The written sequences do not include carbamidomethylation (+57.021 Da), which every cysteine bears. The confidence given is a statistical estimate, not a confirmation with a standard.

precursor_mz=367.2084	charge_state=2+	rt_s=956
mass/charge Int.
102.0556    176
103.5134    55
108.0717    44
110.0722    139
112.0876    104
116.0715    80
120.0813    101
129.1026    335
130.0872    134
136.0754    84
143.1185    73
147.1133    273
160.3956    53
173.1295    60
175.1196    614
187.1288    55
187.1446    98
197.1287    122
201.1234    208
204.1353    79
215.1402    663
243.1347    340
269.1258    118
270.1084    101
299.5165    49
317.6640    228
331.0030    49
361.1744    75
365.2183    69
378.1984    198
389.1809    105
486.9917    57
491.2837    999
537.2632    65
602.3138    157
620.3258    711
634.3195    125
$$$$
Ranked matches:
1. LEISSGK (0.30)
2. LELSSGK (0.30)
3. IELSSGK (0.30)
Mass alone cannot separate the I and L versions.
Observed mass: 732.402 Da
Interpreted peaks under the best match:
102.06,imm(E)
129.10,y1-18
130.09,y1-17
147.11,y1
173.13,internal IS-28
201.12,internal IS
204.14,y2
215.14,a2
243.13,b2
361.17,y4-17
378.20,y4
491.28,y5
602.31,y6-18
620.33,y6

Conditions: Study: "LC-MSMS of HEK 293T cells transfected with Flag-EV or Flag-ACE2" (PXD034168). The sample analysed here came from Homo sapiens. Affinity purification–mass spectrometry to identify proteins interacting with the SARS-CoV-2 entry receptor ACE2. HEK293T cells were transfected with Flag-tagged ACE2 or Flag empty vector, lysates were immunoprecipitated with anti-FLAG beads, and the whole gel lane was analysed in two replicates per condition. Anti-FLAG M2 immunoprecipitation from transfected HEK293T lysates, SDS-PAGE, whole-lane excision, in-gel trypsin digestion; Easy-nLC 1000 nanoLC coupled to Q Exactive, searched with Proteome Discoverer 1.4. Experimental condition: strain: HEK293T; material: cell lysate; genotype: Flag empty vector; treatment: bait: none (Flag empty vector control); extract: anti-FLAG M2 immunoprecipitation, whole gel lane. Protease: trypsin. The fragmentation method was HCD, and the measurements were made on Q Exactive HF.